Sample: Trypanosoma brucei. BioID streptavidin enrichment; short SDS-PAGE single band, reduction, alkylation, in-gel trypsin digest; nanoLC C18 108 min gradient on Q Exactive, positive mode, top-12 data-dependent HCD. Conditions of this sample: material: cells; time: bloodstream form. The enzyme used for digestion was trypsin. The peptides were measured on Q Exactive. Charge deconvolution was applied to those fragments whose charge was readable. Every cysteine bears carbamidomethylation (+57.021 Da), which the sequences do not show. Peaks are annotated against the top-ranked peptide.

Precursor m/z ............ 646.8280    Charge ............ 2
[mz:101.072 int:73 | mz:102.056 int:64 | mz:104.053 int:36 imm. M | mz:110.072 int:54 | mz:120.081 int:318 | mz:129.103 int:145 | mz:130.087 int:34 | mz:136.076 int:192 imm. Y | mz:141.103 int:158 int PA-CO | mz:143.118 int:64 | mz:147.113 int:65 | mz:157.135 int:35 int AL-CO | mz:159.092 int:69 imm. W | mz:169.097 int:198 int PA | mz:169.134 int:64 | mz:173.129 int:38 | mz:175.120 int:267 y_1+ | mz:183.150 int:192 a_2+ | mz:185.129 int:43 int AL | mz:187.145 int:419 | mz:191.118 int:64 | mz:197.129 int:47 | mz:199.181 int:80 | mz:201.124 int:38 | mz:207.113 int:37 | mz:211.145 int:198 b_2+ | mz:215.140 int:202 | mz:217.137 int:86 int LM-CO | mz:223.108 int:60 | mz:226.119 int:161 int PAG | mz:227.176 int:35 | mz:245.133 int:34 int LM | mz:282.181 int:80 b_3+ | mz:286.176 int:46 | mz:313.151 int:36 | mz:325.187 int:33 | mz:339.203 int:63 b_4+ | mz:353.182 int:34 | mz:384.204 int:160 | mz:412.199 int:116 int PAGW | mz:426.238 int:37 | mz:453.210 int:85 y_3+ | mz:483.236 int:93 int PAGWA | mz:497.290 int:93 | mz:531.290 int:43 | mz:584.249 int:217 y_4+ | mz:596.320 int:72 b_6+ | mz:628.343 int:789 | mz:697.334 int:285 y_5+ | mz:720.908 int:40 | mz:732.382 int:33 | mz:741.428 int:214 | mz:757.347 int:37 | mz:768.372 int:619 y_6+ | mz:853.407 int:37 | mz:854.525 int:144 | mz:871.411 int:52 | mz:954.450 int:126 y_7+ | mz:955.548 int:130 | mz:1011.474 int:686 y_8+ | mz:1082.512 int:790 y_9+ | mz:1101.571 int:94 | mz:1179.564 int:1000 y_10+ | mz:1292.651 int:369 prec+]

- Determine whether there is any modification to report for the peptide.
  No, none.

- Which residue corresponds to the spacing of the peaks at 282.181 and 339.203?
  It works out to 57.022, which fits glycine (G) (residue mass 57.021).

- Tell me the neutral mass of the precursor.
  Neutral mass = 2 × (m/z − 1.00728) = 1291.641 Da.

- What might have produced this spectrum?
  LPAGWALMYDR
Estimated confidence: secure, 99%

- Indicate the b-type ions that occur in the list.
  b2, b3, b4 and b6.

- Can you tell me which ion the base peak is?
  The m/z 1179.564 peak is y_10+, meaning the last 10 residues (PAGWALMYDR), charge 1+.

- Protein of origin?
  WW domain-containing protein (Tb08.5H5.350, Q57UK1), residues 366 to 376.